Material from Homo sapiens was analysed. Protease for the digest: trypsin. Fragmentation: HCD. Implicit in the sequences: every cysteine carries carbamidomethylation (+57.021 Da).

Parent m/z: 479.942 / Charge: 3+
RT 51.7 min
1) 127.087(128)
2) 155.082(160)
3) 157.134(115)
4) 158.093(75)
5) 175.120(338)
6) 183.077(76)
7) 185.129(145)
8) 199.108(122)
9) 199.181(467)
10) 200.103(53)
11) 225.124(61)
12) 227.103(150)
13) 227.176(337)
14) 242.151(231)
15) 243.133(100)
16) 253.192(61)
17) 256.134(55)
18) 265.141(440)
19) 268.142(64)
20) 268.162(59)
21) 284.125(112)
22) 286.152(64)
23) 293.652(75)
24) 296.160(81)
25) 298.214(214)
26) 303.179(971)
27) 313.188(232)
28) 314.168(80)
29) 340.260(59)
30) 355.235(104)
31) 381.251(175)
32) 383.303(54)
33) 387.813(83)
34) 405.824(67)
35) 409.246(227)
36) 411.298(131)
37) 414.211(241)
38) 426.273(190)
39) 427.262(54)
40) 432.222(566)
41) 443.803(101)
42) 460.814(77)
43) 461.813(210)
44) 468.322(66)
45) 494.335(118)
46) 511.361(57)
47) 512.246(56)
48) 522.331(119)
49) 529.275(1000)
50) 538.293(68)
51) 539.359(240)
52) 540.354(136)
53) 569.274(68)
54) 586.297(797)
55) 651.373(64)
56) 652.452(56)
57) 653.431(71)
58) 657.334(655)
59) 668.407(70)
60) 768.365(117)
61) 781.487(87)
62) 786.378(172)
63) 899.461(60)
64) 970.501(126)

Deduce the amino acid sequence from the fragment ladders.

The neutral mass of the precursor (m/z 479.942, 3+) is 1436.804 Da.

y fragments, read from the C-terminus, starting with one water and one proton (19.018):
y1 175.120: +156.102 = R
y ion 303.179: +128.059 = maybe Q, or A + G; order not shown
y ion 432.222: +129.043 = E
y ion 529.275: +97.053 = P
y ion 586.297: +57.022 = G
y ion 657.334: +71.037 = A
y ion 786.378: +129.044 = perhaps E
y ion 899.461: +113.083 = L/I
y ion 970.501: +71.040 = A
Between the last y ion and the whole peptide (MH+): 467.31 = an unread stretch

b-ion ladder, read starting at the N-terminus, from a single proton (1.007):
b2 227.176: +226.169 = perhaps L/I + L/I
b3 340.260: +113.084 = L/I
b4 468.322: +128.062 = Q
b5 539.359: +71.037 = A
b7 781.487: +242.128 = maybe E + L/I, or K + N; order not shown

Reading, N- to C-terminus: (226.169 Da)LQAL(129.044 Da)AGPE(128.059 Da)R (unresolved stretches are given as masses). I and L are not distinguished.

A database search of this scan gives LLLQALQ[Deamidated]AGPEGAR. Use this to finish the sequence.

- LL: calculated 226.168, observed 226.169
- Q[Deamidated]: calculated 129.043, observed 129.044
- GA: calculated 128.059, observed 128.059
Peptide mass: 1436.799 Da (calculated).

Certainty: 0.99
Peak annotations:
- y5, 529.28
- y3, 303.18
- y6, 586.30
- y7, 657.33
- y4, 432.22
- a2, 199.18
- y5^2+, 265.14
- y1, 175.12
- b2, 227.18
- y4-H2O, 414.21
- b5, 539.36
- LQA internal, 313.19
- LQ internal, 242.15
- LLQA internal, 426.27
- y8, 786.38
- GP internal, 155.08
- PE internal, 227.10
- AL internal, 185.13
- GP-CO internal, 127.09
- y10, 970.50
- PE-CO internal, 199.11
- b5-NH3, 522.33
- y8-H2O, 768.37
- AL-CO internal, 157.13
- GPE internal, 284.13
- LLQ internal, 355.24
- LQ[Deamidated] internal, 243.13
- b7, 781.49
- y6^2+, 293.65
- y1-NH3, 158.09
- y6-NH3, 569.27
- b4, 468.32
- y3-NH3, 286.15
- y9, 899.46
- b3, 340.26
- a5, 511.36
- y5-NH3, 512.25
- y5-H2O^2+, 256.13
- QA internal, 200.10